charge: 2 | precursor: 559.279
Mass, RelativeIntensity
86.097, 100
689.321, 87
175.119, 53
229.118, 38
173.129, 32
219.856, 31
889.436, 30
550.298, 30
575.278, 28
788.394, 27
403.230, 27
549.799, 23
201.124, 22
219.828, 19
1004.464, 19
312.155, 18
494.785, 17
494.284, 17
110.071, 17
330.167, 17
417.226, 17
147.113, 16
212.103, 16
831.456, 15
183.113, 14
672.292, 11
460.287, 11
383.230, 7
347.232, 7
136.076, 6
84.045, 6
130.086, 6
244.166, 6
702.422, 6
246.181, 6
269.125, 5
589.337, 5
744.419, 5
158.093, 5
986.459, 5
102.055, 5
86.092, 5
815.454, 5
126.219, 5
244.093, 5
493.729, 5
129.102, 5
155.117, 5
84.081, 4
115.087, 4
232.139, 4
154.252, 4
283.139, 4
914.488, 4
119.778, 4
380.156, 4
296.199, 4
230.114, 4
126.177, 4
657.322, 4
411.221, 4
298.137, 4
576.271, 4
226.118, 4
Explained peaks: 175.119 is y1, 403.230 is y3, 575.278 is y5, 689.321 is y6, 788.394 is y7, 889.436 is y8, 1004.464 is y9, 229.118 is b2, 330.167 is b3, 158.093 is y1-17, 672.292 is y6-17, 986.459 is y9-18, 493.729 is y9-18(2+), 312.155 is b3-18, 411.221 is b4-18, 201.124 is a2, 84.045 is imm(E-18), 86.097 is imm(L/I), 102.055 is imm(E)
Top candidate: IDTVNGDVER
Estimated probability: 99%
Modifications: none
Calculated mass: 1116.5411 Da
Explained intensity: 54%
Bond coverage: 7 of 9
Source protein: Protein 4.1 homolog (cora, Q9V8R9)
Residues whose order the peaks leave open: G6-D7, V8-E9

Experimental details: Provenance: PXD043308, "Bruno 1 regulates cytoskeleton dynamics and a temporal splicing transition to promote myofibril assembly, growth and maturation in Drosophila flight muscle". The origin of the sample is Drosophila melanogaster. Sample conditions: material: flight muscle. Enzyme: trypsin. Setup: Q Exactive HF, HCD.